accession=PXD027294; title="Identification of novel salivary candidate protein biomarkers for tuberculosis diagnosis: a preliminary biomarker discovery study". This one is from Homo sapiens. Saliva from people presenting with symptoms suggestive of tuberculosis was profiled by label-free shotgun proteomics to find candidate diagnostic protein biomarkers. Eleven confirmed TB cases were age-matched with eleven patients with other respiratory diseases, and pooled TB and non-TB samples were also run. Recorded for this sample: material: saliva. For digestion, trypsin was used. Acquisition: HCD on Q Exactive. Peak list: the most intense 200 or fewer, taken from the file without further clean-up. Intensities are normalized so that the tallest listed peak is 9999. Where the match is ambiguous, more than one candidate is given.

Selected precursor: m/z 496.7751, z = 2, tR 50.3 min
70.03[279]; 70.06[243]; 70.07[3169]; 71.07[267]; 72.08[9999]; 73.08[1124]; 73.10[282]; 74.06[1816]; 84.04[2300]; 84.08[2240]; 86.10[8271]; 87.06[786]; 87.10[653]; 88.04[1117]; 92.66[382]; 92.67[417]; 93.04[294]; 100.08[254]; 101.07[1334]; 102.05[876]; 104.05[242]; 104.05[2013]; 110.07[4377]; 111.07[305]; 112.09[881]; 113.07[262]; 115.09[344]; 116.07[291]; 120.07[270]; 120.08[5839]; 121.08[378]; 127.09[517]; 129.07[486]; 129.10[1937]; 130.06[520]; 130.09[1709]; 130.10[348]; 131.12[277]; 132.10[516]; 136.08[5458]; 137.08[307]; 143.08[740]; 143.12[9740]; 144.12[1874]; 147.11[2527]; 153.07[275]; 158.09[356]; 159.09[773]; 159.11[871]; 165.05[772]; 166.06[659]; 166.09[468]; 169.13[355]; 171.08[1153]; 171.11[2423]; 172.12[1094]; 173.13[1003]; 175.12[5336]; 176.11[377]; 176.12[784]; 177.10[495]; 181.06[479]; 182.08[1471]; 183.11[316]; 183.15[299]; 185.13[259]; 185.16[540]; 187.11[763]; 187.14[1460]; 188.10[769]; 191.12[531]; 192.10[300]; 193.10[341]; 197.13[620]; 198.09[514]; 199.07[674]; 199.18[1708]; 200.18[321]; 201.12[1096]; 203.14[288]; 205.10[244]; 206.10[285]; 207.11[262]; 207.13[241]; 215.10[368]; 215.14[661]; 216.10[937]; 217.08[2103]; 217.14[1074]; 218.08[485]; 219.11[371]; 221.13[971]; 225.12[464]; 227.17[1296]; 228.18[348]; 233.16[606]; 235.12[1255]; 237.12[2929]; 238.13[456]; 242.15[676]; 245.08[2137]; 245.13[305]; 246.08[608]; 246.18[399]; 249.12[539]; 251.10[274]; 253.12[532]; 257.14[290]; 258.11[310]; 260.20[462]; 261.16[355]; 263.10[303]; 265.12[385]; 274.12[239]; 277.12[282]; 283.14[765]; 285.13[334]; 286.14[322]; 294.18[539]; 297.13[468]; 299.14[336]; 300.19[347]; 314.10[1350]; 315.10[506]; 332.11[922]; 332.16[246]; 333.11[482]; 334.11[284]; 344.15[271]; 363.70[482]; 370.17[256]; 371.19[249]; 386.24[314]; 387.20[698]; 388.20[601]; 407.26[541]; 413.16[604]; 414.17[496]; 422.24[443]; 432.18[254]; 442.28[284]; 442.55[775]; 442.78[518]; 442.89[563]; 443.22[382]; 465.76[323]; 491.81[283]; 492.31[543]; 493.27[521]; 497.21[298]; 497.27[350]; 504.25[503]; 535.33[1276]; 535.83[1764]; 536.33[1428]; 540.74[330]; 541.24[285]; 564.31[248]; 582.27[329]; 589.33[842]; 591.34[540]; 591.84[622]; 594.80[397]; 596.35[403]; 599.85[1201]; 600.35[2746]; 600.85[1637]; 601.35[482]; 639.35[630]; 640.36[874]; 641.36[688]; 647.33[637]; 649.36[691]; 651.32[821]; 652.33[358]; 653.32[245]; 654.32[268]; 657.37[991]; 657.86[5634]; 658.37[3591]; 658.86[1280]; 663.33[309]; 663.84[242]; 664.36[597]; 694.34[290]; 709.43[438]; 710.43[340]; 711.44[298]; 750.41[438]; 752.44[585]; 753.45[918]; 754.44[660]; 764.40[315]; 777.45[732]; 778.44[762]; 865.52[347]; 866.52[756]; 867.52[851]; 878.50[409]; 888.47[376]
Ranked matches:
1. NTLQEFLK | 0.75
Assignments: 74.06 imm. T; 84.04 imm. E-H2O; 84.08 imm. K-NH3; 86.10 imm. L/I; 87.06 a1; 87.10 imm. L/I M+1; 101.07 imm. Q; 102.05 imm. E; 120.08 imm. F; 121.08 imm. F M+1; 129.10 y1-H2O; 130.09 y1-NH3; 147.11 y1; 188.10 a2; 198.09 b2-H2O; 199.07 b2-NH3; 216.10 b2; 260.20 y2; 407.26 y3; 647.33 y5-NH3; 664.36 y5; 777.45 y6; 878.50 y7